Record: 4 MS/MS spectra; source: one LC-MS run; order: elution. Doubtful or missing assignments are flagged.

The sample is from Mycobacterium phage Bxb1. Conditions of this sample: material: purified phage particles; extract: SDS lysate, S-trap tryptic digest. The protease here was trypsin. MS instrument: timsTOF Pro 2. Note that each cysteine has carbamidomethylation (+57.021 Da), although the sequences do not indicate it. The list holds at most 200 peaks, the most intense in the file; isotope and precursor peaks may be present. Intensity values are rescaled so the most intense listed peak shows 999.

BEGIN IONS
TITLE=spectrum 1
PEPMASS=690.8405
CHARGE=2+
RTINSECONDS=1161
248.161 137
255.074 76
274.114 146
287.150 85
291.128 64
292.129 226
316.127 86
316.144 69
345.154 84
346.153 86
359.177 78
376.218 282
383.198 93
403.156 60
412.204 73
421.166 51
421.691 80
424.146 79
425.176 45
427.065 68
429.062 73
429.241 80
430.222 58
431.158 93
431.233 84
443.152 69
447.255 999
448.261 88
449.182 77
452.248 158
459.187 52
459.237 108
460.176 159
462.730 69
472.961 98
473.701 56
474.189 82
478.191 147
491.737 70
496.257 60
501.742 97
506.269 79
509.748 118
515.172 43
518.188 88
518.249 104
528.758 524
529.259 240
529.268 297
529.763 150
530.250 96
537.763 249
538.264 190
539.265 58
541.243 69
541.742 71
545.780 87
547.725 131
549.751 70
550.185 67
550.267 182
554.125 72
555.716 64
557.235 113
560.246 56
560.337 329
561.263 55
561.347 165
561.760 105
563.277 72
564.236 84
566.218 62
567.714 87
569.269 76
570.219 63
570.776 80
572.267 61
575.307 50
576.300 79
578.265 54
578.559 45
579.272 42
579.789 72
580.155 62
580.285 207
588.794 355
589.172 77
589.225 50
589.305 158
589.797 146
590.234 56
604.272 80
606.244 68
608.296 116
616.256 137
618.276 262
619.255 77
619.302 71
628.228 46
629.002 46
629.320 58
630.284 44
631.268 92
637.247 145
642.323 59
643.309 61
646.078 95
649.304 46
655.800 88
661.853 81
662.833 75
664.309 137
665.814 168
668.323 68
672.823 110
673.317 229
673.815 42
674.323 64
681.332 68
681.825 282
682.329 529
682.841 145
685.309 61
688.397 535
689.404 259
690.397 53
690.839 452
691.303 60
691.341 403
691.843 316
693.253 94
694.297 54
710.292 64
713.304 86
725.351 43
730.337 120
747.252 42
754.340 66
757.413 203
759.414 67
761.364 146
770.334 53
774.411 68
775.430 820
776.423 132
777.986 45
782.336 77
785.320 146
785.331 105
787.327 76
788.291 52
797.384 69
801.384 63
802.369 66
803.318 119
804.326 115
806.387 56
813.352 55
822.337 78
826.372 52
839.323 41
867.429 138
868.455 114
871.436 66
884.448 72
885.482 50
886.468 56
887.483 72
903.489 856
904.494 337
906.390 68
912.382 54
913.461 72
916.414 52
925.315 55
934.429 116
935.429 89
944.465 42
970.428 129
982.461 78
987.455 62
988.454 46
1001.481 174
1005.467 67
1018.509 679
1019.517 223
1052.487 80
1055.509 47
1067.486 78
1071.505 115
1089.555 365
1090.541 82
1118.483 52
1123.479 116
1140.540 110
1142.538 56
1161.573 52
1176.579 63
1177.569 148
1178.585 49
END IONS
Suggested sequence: GFSADQSQIAQTK
Estimated confidence: 75%
Next best: something else (prob. 25%)
Measured neutral mass: 1379.666 Da
What each peak is: y2 = 248.16, b3-H2O = 274.11, b3 = 292.13, b4-H2O = 345.15, y3 = 376.22, y4-H2O = 429.24, y4 = 447.26, y4 M+1 = 448.26, y8++ = 452.25, b5-H2O = 460.18, b5 = 478.19, y5 = 560.34, y11-H2O++ = 579.79, y11-NH3++ = 580.29, y11++ = 588.79, b6-NH3 = 589.23, b6 = 606.24, parent-NH3++ = 682.33, y6 = 688.40, y6 M+1 = 689.40, parent++ = 690.84, parent++ M+1 = 691.34, parent++ M+2 = 691.84, y7-H2O = 757.41, y7 = 775.43, y8-H2O = 885.48, y8-NH3 = 886.47, y8 = 903.49, y8 M+1 = 904.49, b9-H2O = 916.41, b9 = 934.43, b9 M+1 = 935.43, b10-H2O = 987.46, b10-H2O M+1 = 988.45, y9-NH3 = 1001.48, b10 = 1005.47, y9 = 1018.51, y9 M+1 = 1019.52, y10 = 1089.56, y11 = 1176.58

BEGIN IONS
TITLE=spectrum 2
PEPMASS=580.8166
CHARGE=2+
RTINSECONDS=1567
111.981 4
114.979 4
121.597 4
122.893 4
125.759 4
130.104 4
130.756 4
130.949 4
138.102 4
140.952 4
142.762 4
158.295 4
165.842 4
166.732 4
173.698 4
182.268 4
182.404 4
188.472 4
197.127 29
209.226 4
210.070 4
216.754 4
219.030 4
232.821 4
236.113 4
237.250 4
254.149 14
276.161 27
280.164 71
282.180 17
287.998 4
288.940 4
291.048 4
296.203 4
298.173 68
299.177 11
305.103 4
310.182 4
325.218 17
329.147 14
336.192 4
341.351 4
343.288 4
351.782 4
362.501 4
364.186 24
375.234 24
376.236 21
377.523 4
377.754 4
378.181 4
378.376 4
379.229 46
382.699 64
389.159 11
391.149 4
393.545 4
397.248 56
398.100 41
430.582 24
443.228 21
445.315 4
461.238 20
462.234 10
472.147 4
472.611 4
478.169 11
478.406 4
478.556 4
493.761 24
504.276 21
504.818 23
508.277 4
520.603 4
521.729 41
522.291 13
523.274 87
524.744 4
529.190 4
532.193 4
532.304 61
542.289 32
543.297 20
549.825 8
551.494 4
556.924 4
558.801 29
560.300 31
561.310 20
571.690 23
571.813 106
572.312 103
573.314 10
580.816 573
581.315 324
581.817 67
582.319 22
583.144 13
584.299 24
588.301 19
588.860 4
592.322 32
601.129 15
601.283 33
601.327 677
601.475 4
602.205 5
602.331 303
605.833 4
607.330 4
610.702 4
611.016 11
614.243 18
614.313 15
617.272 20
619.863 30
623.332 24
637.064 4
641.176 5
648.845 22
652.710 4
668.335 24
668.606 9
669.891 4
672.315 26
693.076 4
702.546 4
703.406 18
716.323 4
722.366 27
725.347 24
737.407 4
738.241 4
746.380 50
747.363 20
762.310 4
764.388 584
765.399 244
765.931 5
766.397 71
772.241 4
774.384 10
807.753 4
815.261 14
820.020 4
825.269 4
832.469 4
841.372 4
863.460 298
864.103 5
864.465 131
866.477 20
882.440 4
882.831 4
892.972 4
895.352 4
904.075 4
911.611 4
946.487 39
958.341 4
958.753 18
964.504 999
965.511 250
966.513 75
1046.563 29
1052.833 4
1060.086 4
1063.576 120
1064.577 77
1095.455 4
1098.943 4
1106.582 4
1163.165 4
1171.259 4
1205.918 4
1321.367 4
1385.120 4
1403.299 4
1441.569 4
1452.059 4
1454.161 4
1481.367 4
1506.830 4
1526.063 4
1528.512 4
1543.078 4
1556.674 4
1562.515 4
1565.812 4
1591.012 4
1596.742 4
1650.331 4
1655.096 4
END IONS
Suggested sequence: PVTVYPEVTR
Estimated confidence: 99%
Mods: none | Chemical formula: C53H85N13O16 | Bonds covered: 8 of 9 | Measured neutral mass: 1159.619 Da
What each peak is: b2 = 197.13, y2 = 276.16, b3-H2O = 280.16, b3 = 298.17, b3 M+1 = 299.18, internal-TVY = 364.19, y3 = 375.23, b4-H2O = 379.23, y6++ = 382.70, b4 = 397.25, internal-TVYP = 461.24, y4 = 504.28, b5-H2O = 542.29, b5-H2O M+1 = 543.30, b5 = 560.30, parent-H2O++ = 571.81, parent-H2O++ M+1 = 572.31, parent++ = 580.82, parent++ M+1 = 581.32, parent++ M+2 = 581.82, parent++ M+3 = 582.32, y5-NH3 = 584.30, y5 = 601.33, y5 M+1 = 602.33, y6-H2O = 746.38, y6-NH3 = 747.36, y6 = 764.39, y6 M+1 = 765.40, y6 M+2 = 766.40, y7 = 863.46, y7 M+1 = 864.47, y8-H2O = 946.49, y8 = 964.50, y8 M+1 = 965.51, y8 M+2 = 966.51, y9 = 1063.58, y9 M+1 = 1064.58

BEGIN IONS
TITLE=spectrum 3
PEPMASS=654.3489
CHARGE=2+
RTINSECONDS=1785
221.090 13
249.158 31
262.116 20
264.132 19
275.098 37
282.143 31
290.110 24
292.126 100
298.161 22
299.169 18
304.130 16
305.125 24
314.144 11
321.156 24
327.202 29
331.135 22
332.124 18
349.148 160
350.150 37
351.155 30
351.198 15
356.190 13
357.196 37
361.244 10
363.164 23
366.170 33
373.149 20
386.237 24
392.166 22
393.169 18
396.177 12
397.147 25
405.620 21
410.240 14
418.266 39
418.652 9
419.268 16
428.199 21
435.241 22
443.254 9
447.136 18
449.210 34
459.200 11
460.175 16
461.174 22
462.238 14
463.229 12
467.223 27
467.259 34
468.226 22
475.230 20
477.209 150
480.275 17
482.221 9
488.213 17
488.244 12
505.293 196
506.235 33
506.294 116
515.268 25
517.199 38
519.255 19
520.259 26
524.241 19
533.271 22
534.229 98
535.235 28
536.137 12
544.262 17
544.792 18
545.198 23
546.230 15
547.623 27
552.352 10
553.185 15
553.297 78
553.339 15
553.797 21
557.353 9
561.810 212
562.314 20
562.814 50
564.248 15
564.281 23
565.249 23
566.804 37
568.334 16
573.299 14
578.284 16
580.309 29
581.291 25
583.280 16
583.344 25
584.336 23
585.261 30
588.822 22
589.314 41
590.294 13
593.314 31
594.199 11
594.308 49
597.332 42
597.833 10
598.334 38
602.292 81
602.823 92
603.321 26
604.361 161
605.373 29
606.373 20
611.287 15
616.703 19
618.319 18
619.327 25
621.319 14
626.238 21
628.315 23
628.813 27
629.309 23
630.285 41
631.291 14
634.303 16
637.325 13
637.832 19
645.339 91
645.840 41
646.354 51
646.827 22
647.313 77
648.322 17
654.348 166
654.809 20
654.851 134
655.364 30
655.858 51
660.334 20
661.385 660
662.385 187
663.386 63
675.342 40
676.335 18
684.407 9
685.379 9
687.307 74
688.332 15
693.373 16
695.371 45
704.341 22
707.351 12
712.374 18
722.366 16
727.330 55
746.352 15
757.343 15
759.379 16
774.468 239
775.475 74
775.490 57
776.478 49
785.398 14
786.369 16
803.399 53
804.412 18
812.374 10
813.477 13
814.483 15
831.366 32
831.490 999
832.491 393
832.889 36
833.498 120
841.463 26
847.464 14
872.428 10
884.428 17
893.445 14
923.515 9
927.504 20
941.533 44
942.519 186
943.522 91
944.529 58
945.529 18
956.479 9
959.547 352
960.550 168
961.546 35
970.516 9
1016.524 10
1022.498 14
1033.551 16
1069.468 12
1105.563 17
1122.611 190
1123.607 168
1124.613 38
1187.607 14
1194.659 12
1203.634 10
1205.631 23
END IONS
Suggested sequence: NAYQGLGVSGLTK
Estimated confidence: 99%
Mods: none | Chemical formula: C57H94N16O19 | Bonds covered: 10 of 12 | Measured neutral mass: 1306.683 Da
What each peak is: internal-YQ-CO = 264.13, internal-YQ = 292.13, internal-QGL = 299.17, a3 = 321.16, internal-GLGV = 327.20, b3-H2O = 331.14, b3-NH3 = 332.12, b3 = 349.15, b3 M+1 = 350.15, internal-QGLG = 356.19, y3 = 361.24, internal-AYQ = 363.16, y4 = 418.27, y4 M+1 = 419.27, a4 = 449.21, b4-H2O = 459.20, b4-NH3 = 460.18, b4 = 477.21, y10++ = 480.28, y5 = 505.29, a5 = 506.24, y5 M+1 = 506.29, b5-NH3 = 517.20, b5 = 534.23, b5 M+1 = 535.24, y11-NH3++ = 553.30, y11-NH3++ M+1 = 553.80, y11++ = 561.81, y11++ M+1 = 562.31, y12-NH3++ = 588.82, y12++ = 597.33, y12++ M+1 = 597.83, y6 = 604.36, b6-NH3 = 630.29, b6-NH3 M+1 = 631.29, parent-H2O++ = 645.34, parent-H2O++ M+1 = 645.84, b6 = 647.31, b6 M+1 = 648.32, parent++ = 654.35, parent++ M+1 = 654.85, y7 = 661.39, y7 M+1 = 662.39, y7 M+2 = 663.39, a7 = 676.34, b7-NH3 = 687.31, b7 = 704.34, y8 = 774.47, y8 M+1 = 775.48, y8 M+2 = 776.48, b8-H2O = 785.40, b8-NH3 = 786.37, b8 = 803.40, y9-H2O = 813.48, y9 = 831.49, y9 M+1 = 832.49, y9 M+2 = 833.50, b9-H2O = 872.43, y10-H2O = 941.53, y10-NH3 = 942.52, y10-NH3 M+1 = 943.52, y10-NH3 M+2 = 944.53, y10-NH3 M+3 = 945.53, y10 = 959.55, y10 M+1 = 960.55, y10 M+2 = 961.55, y11 = 1122.61, y11 M+1 = 1123.61, y11 M+2 = 1124.61

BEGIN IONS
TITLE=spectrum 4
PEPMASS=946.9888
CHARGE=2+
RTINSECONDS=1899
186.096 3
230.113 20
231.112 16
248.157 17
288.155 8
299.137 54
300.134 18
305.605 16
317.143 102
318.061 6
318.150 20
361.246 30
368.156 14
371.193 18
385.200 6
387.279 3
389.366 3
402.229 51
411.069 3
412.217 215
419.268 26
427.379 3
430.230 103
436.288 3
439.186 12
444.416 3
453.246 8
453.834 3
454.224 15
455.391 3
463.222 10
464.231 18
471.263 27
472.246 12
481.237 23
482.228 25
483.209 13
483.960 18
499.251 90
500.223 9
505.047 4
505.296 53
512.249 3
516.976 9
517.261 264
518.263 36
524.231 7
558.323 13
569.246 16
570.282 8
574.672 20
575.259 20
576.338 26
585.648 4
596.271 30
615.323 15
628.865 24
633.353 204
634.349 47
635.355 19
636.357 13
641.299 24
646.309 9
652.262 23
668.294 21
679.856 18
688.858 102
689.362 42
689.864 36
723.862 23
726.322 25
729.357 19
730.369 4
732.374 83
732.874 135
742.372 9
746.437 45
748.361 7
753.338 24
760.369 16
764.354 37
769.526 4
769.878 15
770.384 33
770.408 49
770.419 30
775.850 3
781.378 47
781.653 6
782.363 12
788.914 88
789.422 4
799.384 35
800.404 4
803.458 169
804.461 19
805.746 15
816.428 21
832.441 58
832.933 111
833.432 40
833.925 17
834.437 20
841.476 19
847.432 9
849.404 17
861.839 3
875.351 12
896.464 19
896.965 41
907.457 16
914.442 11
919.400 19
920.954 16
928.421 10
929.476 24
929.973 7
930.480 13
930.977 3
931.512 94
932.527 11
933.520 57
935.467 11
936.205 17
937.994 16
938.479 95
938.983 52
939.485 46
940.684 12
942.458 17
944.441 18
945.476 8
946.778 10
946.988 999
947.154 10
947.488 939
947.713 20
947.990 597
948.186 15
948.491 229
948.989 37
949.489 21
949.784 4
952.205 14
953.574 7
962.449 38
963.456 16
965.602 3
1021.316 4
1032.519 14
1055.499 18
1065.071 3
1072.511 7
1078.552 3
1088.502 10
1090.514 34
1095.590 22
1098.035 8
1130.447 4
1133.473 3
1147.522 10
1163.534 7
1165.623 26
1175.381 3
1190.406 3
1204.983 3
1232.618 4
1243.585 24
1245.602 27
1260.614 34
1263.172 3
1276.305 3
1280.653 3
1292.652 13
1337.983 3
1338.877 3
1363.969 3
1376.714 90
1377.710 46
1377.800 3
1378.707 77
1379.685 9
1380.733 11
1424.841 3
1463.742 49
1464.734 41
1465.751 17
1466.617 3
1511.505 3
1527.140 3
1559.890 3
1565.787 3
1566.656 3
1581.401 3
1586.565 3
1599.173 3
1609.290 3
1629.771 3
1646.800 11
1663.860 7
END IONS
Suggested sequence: TQSISPNAYQGLGASGLTK
Estimated confidence: 75%
Next best: something else (prob. 25%)
Measured neutral mass: 1891.963 Da
What each peak is: b2 = 230.11, y2 = 248.16, internal-SIS = 288.16, b3-H2O = 299.14, b3 = 317.14, y3 = 361.25, y9++ = 402.23, b4-H2O = 412.22, b4 = 430.23, b5-H2O = 499.25, b5-NH3 = 500.22, y5 = 505.30, b5 = 517.26, b5 M+1 = 518.26, y6-H2O = 558.32, y6 = 576.34, y7 = 633.35, y14-H2O++ = 679.86, y14++ = 688.86, y14++ M+1 = 689.36, y14++ M+2 = 689.86, y15-NH3++ = 723.86, y15++ = 732.37, y15++ M+1 = 732.87, y8 = 746.44, b8-H2O = 781.38, b8-NH3 = 782.36, y16++ = 788.91, y16++ M+1 = 789.42, b8 = 799.38, y9 = 803.46, y9 M+1 = 804.46, y17++ = 832.44, y18++ = 896.46, y10 = 931.51, parent-H2O++ = 937.99, parent-NH3++ = 938.48, parent-NH3++ M+1 = 938.98, parent-NH3++ M+2 = 939.49, b9-H2O = 944.44, parent++ = 946.99, parent++ M+1 = 947.49, parent++ M+2 = 947.99, parent++ M+3 = 948.49, b9 = 962.45, b9 M+1 = 963.46, b10-H2O = 1072.51, b10 = 1090.51, b11 = 1147.52, y12 = 1165.62, a12 = 1232.62, b12-NH3 = 1243.59, b12 = 1260.61, y14 = 1376.71, y14 M+1 = 1377.71, y14 M+2 = 1378.71, y15 = 1463.74, y15 M+1 = 1464.73, y17-NH3 = 1646.80, y17 = 1663.86